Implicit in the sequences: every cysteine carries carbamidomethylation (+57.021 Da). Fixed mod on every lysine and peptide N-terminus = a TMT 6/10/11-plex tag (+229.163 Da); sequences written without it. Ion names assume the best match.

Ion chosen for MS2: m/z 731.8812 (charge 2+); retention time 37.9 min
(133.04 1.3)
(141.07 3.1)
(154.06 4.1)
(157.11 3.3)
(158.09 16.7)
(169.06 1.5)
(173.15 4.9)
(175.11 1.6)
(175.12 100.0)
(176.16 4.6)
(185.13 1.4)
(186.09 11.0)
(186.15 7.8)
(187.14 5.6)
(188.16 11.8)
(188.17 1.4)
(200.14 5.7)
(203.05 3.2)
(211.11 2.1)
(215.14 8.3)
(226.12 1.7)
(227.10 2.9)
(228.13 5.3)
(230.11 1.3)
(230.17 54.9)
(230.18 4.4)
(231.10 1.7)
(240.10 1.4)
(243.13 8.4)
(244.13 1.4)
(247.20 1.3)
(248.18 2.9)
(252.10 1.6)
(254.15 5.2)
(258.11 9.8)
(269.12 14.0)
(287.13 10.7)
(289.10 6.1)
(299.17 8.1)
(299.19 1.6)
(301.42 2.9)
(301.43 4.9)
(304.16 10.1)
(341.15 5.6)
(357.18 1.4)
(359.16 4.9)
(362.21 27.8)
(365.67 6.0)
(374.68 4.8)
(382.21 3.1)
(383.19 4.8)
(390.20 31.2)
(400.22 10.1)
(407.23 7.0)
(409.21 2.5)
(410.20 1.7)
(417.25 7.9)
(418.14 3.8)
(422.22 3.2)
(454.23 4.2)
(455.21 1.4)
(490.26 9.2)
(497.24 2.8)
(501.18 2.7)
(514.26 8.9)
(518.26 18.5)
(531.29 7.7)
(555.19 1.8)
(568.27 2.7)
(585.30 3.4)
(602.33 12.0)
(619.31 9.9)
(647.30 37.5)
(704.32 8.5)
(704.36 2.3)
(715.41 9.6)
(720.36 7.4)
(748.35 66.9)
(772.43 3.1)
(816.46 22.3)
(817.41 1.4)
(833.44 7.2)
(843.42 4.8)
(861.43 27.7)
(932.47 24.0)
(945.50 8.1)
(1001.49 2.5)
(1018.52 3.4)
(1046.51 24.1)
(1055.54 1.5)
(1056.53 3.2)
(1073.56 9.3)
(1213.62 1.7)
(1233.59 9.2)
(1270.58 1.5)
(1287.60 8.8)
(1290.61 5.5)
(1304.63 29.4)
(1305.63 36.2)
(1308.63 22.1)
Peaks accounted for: 175.12 = y1+ +R; 304.16 = y2+ +E; 417.25 = y3+ +L; 531.29 = y4+ +N; 602.33 = y5+ +A; 715.41 = y6+ +I; 816.46 = y7+ +T; 945.50 = y8+ +E; 1073.56 = y9+ +Q; 390.20 = b1+ +C; 518.26 = b2+ +Q; 647.30 = b3+ +E; 748.35 = b4+ +T; 861.43 = b5+ +I; 932.47 = b6+ +A; 1046.51 = b7+ +N; 157.11 = y1-H2O+; 158.09 = y1-NH3+; 287.13 = y2-NH3+; 400.22 = y3-NH3+; 514.26 = y4-NH3+; 585.30 = y5-NH3+; 1055.54 = y9-H2O+; 1056.53 = y9-NH3+; 843.42 = b5-H2O+; 362.21 = a1+; 490.26 = a2+; 619.31 = a3+; 720.36 = a4+; 833.44 = a5+; 1018.52 = a7+; 185.13 = int. IA; 186.09 = int. AN; 187.14 = int. TI-CO; 200.14 = int. NL-CO; 215.14 = int. TI; 228.13 = int. NL; 230.11 = int. QE-CO; 231.10 = int. ET; 240.10 = int. QE-H2O; 243.13 = int. LE; 258.11 = int. QE; 299.17 = int. IAN; 341.15 = int. QET-H2O; 357.18 = int. NLE; 359.16 = int. QET; 133.04 = imm(C(cam)); 230.17 = whole tag
Suggested sequence: CQETIANLER
Reliability: 0.99
Error: +2.0 ppm; Intensity explained: 71%; Cleavages seen: 9 of 9; Protein match: Activity-regulated cytoskeleton-associated protein (Arc, Q9WV31)

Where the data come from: Organism: Mus musculus. Sample conditions: run type: fraction series; material: hippocampus; time: 12 months of age; extract: RIPA-insoluble fraction (8 M urea, 2% SDS); tmt mix: wild type and N40K transgenic; fraction: 25. Digested with trypsin. The measurements used Q Exactive HF as the mass spectrometer and HCD for fragmentation.